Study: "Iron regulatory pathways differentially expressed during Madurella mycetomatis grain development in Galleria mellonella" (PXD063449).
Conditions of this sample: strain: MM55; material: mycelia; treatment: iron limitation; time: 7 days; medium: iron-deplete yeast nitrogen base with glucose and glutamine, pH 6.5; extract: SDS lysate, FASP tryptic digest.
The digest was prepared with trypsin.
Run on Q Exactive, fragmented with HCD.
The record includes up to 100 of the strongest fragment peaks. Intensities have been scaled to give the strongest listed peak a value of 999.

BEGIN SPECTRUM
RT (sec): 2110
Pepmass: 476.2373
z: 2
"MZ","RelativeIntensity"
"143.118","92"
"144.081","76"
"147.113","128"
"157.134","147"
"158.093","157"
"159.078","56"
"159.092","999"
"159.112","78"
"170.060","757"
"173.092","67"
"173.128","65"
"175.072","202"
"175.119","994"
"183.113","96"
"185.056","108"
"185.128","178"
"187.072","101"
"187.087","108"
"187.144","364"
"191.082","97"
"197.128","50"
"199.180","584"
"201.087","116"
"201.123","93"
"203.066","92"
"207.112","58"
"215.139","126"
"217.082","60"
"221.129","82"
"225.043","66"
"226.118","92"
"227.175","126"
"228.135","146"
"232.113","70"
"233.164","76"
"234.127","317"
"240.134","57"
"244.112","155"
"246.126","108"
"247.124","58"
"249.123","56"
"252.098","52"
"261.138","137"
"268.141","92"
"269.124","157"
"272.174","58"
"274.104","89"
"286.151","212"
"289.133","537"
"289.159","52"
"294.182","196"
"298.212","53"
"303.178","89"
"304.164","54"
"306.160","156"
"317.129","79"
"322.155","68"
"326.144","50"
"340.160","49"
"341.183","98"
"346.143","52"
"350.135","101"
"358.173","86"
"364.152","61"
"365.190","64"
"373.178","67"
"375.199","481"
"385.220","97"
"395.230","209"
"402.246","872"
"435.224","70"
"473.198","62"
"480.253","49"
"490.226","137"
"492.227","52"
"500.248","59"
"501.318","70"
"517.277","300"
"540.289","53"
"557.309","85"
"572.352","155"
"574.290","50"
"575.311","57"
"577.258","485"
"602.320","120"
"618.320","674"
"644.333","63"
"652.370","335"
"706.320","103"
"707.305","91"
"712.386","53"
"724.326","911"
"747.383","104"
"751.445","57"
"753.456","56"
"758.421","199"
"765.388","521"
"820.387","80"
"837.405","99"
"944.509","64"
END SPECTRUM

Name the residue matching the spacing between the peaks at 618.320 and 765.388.
Taking the difference yields 147.068, in agreement with phenylalanine (F), residue mass 147.068.

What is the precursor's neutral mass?
Neutral mass = 2 × (m/z − 1.00728) = 950.460 Da.

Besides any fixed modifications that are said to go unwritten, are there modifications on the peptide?
Negative.

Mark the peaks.
175.12 y1 | 303.18 y2 | 402.25 y3 | 517.28 y4 | 618.32 y5 | 765.39 y6 | 158.09 y1-NH3 | 286.15 y2-NH3 | 385.22 y3-NH3 | 500.25 y4-NH3 | 747.38 y6-H2O | 306.16 a2 | 346.14 int(FTD-H2O) | 364.15 int(FTD) | 159.09 Imm-W

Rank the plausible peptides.
WFTDVQR [confident]

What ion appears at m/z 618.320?
Ion: y5. m/z: 618.320. Corresponds to the last 5 residues (TDVQR), charge 1+.

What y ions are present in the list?
y1, y2, y3, y4, y5 and y6.

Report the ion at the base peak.
m/z 159.092 corresponds to Imm-W, i.e. the immonium ion of tryptophan.